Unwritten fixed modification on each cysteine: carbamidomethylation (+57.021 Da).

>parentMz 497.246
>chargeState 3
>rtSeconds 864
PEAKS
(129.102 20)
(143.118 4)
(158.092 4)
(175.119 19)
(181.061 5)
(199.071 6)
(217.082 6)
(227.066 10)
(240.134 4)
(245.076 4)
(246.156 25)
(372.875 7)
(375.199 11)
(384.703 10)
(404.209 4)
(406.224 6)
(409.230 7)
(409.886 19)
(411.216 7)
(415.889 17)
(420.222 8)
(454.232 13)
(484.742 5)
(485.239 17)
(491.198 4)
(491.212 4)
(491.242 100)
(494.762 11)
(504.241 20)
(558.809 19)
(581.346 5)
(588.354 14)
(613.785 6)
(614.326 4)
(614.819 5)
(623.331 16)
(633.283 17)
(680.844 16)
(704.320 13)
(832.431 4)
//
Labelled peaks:
  175.119 y1 +R
  246.156 y2 +A
  375.199 y3 +E
  504.241 y4 +E
  633.283 y5 +E
  704.320 y6 +A
  494.762 y8^2 +RK
  558.809 y9^2 +K
  372.875 y9^3
  623.331 y10^2 +E
  415.889 y10^3
  680.844 y11^2 +D
  454.232 y11^3
  245.076 b2 +ED
  158.092 y1-17
  614.326 y10-18^2
  614.819 y10-17^2
  227.066 b2-18
  384.703 b6-18^2
  420.222 b7-18^2
  484.742 b8-18^2
  485.239 b8-17^2
  613.785 b10-18^2
  217.082 a2
  491.242 precursor-18^3
Possible peptides: {"EDEKRKAEEEAR": 0.99}
Mods: none | Elemental formula: C59H100N20O25 | Bonds covered: 10 of 11 | Organism: Homo sapiens | Stretches of unproven order: R5-K6

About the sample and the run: Origin (species): Homo sapiens. Sample conditions: clinical group: histologically normal; time: fetal; material: gut; extract: basic reversed-phase peptide fractionation; method: basic reversed-phase fractionation, LTQ Orbitrap Elite; fraction: 16. The peptides result from digestion with trypsin. Peptides were fragmented with HCD.